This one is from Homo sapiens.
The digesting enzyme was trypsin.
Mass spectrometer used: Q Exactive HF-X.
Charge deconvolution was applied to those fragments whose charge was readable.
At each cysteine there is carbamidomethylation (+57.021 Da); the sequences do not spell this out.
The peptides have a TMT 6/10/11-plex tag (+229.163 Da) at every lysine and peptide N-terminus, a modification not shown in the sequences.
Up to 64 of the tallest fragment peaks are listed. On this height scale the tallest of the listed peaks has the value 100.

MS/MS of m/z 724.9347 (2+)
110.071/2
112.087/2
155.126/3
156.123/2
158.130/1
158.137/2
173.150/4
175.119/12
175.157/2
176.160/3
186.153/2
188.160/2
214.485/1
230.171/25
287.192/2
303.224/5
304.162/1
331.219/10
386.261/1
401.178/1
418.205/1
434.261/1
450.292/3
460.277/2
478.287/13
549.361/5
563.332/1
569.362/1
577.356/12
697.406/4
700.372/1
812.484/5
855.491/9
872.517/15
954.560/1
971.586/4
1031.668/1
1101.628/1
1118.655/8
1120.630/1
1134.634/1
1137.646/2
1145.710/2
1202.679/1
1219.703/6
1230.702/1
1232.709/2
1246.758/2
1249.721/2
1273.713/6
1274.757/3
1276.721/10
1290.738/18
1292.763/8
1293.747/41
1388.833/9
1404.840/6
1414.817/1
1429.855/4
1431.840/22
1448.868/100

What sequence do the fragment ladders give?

From precursor m/z 724.9347 and charge 2+, the neutral mass comes to 1447.855 Da.

For the y series, read from the C-terminus and start from water plus a proton (19.018):
y1 175.119: +156.101 = R
y2 304.162: +129.043 = E
y3 418.205: +114.043 = N
y5 872.517: +454.312 = possibly K(+229.16) + P (order not shown)
y6 971.586: +99.069 = V
y7 1118.655: +147.069 = F
Going from the last y ion to the whole peptide (MH+): 330.21 = T with the terminal +229.16

The b ladder begins at 1.007 (a proton) and is read from the N-terminus:
b1 331.219: +330.212 = T with the terminal +229.16
b2 478.287: +147.068 = F
b3 577.356: +99.069 = V
b5 1031.668: +454.312 = possibly K(+229.16) + P (order not shown)
b6 1145.710: +114.042 = N
b7 1274.757: +129.047 = E
MH+ - H2O - last b ion: 156.09 = R

That gives TFV(454.312 Da)NER; these steps do not settle the rest.

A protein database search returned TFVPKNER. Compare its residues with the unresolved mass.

The gap of 454.312 is PK[TMT6plex], calculated 454.311.
Calculated mass 1447.855 Da; observed 1447.855 Da.

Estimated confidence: confident
Fragment matches: 175.119 [y1] | 304.162 [y2] | 418.205 [y3] | 872.517 [y5] | 971.586 [y6] | 1118.655 [y7] | 331.219 [b1] | 478.287 [b2] | 577.356 [b3] | 1031.668 [b5] | 1145.710 [b6] | 1274.757 [b7] | 401.178 [y3-NH3] | 855.491 [y5-NH3] | 954.560 [y6-NH3] | 1101.628 [y7-NH3] | 460.277 [b2-H2O] | 303.224 [a1] | 450.292 [a2] | 549.361 [a3] | 1246.758 [a7] | 1448.868 [parent] | 569.362 [internal PKN] | 112.087 [immonium R-NH3] | 230.171 [whole tag]